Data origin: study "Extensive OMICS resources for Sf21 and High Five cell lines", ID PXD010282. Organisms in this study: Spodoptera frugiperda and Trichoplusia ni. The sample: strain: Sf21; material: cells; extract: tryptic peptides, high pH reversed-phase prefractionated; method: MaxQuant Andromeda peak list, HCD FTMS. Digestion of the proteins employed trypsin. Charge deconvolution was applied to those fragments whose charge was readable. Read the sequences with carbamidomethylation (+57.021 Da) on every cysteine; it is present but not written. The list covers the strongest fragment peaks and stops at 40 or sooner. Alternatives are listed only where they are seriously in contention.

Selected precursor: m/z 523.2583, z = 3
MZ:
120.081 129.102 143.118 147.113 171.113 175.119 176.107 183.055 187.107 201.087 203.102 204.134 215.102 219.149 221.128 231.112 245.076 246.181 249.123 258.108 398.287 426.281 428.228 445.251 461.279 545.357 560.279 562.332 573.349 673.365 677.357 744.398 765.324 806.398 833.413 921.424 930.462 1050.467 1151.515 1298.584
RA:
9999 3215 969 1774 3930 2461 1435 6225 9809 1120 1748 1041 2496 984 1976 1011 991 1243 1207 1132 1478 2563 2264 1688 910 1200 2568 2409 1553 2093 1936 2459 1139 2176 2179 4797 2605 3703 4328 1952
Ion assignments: none
Leading candidate: unknown